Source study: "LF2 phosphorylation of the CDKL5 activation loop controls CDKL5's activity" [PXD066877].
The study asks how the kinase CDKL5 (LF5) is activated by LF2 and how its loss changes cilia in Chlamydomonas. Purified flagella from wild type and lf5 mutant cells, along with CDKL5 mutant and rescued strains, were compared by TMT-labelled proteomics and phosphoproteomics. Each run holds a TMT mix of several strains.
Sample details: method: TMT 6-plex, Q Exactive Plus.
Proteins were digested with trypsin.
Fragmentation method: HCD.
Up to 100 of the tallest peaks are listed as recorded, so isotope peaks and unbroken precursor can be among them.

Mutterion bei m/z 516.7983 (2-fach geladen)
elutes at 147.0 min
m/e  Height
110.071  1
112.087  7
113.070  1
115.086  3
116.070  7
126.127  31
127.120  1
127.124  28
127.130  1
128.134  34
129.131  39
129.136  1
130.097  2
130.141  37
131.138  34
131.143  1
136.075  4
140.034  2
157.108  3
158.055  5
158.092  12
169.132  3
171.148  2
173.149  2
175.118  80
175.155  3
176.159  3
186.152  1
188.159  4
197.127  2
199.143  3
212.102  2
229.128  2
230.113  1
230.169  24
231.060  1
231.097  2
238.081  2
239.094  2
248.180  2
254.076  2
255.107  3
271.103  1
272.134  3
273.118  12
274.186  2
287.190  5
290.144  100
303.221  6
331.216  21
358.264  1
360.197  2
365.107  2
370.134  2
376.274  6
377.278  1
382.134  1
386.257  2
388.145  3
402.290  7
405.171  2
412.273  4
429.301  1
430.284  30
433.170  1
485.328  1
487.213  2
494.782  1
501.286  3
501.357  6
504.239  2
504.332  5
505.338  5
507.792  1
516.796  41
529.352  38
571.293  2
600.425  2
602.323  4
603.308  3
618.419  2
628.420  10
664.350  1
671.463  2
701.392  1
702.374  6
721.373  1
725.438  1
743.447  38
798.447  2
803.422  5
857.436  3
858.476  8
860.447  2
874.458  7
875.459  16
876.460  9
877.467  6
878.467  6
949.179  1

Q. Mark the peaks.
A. 112.087 [imm R-NH3], 126.127 [reporter], 127.120 [reporter], 127.124 [reporter], 127.130 [reporter], 128.134 [reporter], 129.131 [reporter], 129.136 [reporter], 130.141 [reporter], 131.138 [reporter], 131.143 [reporter], 157.108 [y1-H2O], 158.092 [y1-NH3], 171.148 [internal-VV-CO], 175.118 [y1], 199.143 [internal-VV], 230.169 [cleaved tag], 231.060 [internal-DD], 272.134 [y2-H2O], 273.118 [y2-NH3], 290.144 [y2], 303.221 [a1], 331.216 [b1], 388.145 [y3-NH3], 402.290 [a2], 405.171 [y3], 412.273 [b2-H2O], 430.284 [b2], 487.213 [y4-NH3], 501.357 [a3], 504.239 [y4], 507.792 [p-H2O^2], 516.796 [p^2], 529.352 [b3], 600.425 [a4], 603.308 [y5], 628.420 [b4], 702.374 [y6], 725.438 [b5-H2O], 743.447 [b5], 858.476 [b6]

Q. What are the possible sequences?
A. (tmt)-TVVVDDR [99%]

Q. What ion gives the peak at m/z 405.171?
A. m/z 405.171 is y3: the last 3 residues (DDR), charge 1+.

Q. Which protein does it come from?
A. adenylate kinase (CHLRE_12g519950v5, A0A2K3D425), residues 188 to 194.

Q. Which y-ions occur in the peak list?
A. y1, y2, y3, y4, y5 and y6.

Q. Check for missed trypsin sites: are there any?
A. Zero.